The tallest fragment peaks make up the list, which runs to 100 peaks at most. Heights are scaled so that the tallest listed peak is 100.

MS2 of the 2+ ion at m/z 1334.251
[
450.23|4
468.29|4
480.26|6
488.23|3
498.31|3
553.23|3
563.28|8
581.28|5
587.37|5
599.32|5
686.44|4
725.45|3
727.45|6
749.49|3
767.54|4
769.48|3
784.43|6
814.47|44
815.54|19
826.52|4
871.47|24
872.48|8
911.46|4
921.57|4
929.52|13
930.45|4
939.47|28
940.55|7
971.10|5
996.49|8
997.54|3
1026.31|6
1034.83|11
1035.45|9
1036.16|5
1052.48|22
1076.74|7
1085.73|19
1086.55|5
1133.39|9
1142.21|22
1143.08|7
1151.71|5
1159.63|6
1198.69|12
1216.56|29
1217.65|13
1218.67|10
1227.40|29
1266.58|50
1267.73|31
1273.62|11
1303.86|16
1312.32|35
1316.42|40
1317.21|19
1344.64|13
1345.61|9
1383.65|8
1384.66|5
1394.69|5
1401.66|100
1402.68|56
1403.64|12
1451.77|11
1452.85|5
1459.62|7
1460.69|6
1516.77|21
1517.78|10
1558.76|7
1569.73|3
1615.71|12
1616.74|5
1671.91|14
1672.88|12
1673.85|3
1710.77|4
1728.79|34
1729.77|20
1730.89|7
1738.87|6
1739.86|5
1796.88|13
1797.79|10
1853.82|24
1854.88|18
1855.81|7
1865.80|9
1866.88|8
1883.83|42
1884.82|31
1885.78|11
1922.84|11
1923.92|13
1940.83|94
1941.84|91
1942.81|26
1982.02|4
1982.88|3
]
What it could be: {"TIGILTKPDLVDK[Carbamidomethyl]GTEDKVVDVVR": "low, 50%", "TIGILTKPDLVDKGTE[Carbamidomethyl]DKVVDVVR": "very low, 20%"}
Positional isomers that this scan does not fully resolve.
Ions assigned for the leading candidate:
480.26: b5-H2O
488.23: y4
498.31: b5
581.28: b6-H2O
587.37: y5
599.32: b6
686.44: y6
727.45: b7
814.47: y7
815.54: y7 iso1
921.57: b9-H2O
929.52: y8
930.45: y8 iso1
939.47: b9
940.55: b9 iso1
971.10: y17++
1035.45: b10-NH3
1052.48: b10
1085.73: y19++
1142.21: y20++
1151.71: b11
1159.63: y10
1198.69: y21++
1216.56: y11
1217.65: y11 iso1
1227.40: y22++
1266.58: b12
1267.73: b12 iso1
1383.65: y12-H2O
1401.66: y12
1402.68: y12 iso1
1451.77: b13
1452.85: b13 iso1
1516.77: y13
1517.78: y13 iso1
1615.71: y14
1616.74: y14 iso1
1728.79: y15
1729.77: y15 iso1
1738.87: b16
1739.86: b16 iso1
1853.82: b17
1854.88: b17 iso1
1922.84: y17-H2O
1940.83: y17
1941.84: y17 iso1
1982.02: b18
1982.88: b18 iso1

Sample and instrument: The sample was obtained from Homo sapiens. SILAC-labelled 293T cells transfected with tagged constructs; streptavidin affinity purification; pooled samples on SDS-PAGE, in-gel trypsin digestion; nanoLC C18 reversed phase, Orbitrap Velos Pro, data-dependent Top20 CID. Conditions of this sample: strain: 293T; material: cell lysate; extract: streptavidin affinity purification. The digesting enzyme was trypsin. Tandem mass spectra were obtained on LTQ Orbitrap Velos. MS2 resolution: low (0.5 m/z tolerance).